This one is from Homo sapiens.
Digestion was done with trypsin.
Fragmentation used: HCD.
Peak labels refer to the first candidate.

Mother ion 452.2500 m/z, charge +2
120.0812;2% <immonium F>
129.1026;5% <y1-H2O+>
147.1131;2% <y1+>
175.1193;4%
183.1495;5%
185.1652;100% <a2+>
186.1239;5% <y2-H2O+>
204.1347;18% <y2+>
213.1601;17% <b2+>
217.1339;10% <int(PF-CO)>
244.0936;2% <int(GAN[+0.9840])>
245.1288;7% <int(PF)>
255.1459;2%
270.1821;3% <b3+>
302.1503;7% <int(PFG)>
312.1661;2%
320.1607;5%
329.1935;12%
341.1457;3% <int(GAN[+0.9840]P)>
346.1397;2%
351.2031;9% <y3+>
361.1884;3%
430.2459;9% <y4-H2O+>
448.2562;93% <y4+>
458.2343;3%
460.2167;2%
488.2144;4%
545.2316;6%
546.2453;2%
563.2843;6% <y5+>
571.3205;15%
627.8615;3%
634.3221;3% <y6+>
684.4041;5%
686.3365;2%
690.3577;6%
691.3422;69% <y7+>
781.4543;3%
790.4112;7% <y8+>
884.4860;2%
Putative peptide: LVGAN[+0.9840]PFGK
Est. probability: 0.99
Modifications: deamidation on N5 | Theoretical neutral mass: 902.4862 Da | Protein: Procollagen galactosyltransferase 2 (COLGALT2, Q8IYK4) | Residues: 510-518 | Observed mass: 902.485 Da | Stretches of unproven order: none